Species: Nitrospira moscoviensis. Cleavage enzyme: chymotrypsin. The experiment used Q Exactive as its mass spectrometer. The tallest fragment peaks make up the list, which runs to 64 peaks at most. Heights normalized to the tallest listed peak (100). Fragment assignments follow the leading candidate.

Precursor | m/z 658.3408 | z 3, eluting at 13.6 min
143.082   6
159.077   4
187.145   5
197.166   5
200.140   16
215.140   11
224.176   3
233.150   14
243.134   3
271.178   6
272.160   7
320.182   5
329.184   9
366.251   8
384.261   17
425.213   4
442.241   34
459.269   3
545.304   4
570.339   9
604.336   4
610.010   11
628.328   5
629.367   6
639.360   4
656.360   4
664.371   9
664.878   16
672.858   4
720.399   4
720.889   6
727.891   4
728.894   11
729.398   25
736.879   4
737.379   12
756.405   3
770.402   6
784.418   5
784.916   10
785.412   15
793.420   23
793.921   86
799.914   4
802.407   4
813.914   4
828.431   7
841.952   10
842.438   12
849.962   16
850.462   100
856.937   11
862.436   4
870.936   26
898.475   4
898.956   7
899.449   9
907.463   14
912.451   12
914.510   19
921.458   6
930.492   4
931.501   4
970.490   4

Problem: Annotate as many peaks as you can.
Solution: 215.14 (y2-H2O), 233.15 (y2), 272.16 (y3-H2O), 320.18 (b6-H2O^2), 329.18 (b6^2), 425.21 (b4-NH3), 442.24 (b4), 570.34 (b5), 628.33 (b11^2), 639.36 (b6-H2O), 737.38 (b7-NH3), 770.40 (b15^2), 813.91 (b16^2), 842.44 (b17^2), 862.44 (b18-NH3^2), 870.94 (b18^2), 912.45 (b19-H2O^2), 921.46 (b19^2), 970.49 (b9)

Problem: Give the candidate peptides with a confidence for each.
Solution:
1. RGLDKSPSEERVGAGSGGTL (high)
Likely co-fragmented peptide: AAKLEEAARVKQEREQL (3+), giving 143.08 (b2), 271.18 (b3), 384.26 (b4), 545.30 (y4), 784.42 (b8), 802.41 (y6)